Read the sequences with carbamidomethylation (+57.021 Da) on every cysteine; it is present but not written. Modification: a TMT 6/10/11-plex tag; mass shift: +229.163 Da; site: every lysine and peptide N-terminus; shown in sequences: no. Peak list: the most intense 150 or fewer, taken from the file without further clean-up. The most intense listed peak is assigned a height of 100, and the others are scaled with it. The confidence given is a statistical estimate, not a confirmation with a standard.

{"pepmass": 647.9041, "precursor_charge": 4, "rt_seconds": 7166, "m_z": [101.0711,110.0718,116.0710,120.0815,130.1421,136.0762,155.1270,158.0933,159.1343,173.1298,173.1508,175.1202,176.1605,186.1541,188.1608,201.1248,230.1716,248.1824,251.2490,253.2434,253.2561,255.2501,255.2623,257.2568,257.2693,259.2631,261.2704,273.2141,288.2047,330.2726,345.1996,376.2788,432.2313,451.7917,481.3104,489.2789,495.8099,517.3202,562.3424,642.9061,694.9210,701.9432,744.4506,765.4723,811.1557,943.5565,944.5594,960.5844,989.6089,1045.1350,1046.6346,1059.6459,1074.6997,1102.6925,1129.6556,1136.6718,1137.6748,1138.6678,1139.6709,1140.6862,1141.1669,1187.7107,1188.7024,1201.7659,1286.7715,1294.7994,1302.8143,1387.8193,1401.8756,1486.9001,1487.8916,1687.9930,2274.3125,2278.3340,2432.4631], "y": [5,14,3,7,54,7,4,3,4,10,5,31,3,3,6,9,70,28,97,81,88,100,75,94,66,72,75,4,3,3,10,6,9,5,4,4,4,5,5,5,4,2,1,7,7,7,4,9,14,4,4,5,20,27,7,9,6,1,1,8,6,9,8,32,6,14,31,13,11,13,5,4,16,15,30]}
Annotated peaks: 175.1202 y1, 288.2047 y2, 489.2789 y4, 960.5844 y6, 1059.6459 y7, 1187.7107 y8, 1286.7715 y9, 1387.8193 y10, 1486.9001 y11, 345.1996 b1, 432.2313 b2, 451.7917 b4++, 989.6089 b5, 1102.6925 b6, 1201.7659 b7, 1302.8143 b8, 1401.8756 b9, 765.4723 b10++, 158.0933 y1-NH3, 943.5565 y6-NH3, 642.9061 b8-H2O++, 517.3202 a3, 1074.6997 a6, 1294.7994 precursor++, 101.0711 Imm-Q, 230.1716 cleaved tag, 130.1421 reporter, 944.5594 y6-NH3 iso1, 1487.8916 y11 iso1
Match: DSLKSLVTVQVNKNSIR
Match confidence: firm
Runners-up: none found
Formula: C105[13C]12H205N28[15N]3O33
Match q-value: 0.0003
Precursor neutral mass: 2587.587 Da
Residues whose order the peaks leave open: L3-K4, N12-K13, N14-S15

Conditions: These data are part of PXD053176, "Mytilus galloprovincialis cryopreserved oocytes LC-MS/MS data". Species of origin: Mytilus galloprovincialis. Conditions of this sample: material: oocytes; multiplexed conditions: seawater control, DMSO 1.5 M, ethylene glycol 1.5 M, each cryoprotectant with flash freezing or monitored slow freezing; fraction: 8. Protease: trypsin. These spectra were measured on LTQ Orbitrap Elite.